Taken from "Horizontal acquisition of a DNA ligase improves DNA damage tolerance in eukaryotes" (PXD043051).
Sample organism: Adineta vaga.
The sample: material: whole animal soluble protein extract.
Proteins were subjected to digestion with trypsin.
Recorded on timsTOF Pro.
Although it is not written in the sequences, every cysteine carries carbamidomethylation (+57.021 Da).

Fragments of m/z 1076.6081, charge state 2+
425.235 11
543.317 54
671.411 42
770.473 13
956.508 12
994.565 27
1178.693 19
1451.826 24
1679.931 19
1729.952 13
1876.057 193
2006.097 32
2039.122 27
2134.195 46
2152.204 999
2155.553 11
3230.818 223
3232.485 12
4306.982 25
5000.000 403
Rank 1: IYPVLDSSVLASHVKPALDK
Assignment confidence: high, 99%
Modified residues: none; Precursor error: +3.6 ppm; Bond coverage: 10 of 19; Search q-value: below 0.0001; Precursor neutral mass: 2151.202 Da; Residues the ladder does not order: P3-V4, L5-D6, S7-V9, L10-A11, S12-H13, P16-D19
Fragment assignments:
425.235 11 ?
543.317 54 y5
671.411 42 y6
770.473 13 y7
956.508 12 b9-H2O
994.565 27 y9
1178.693 19 y11
1451.826 24 y14
1679.931 19 y16
1729.952 13 ?
1876.057 193 y18
2006.097 32 b19
2039.122 27 y19
2134.195 46 ?
2152.204 999 precursor
2155.553 11 ?
3230.818 223 ?
3232.485 12 ?
4306.982 25 ?
5000.000 403 ?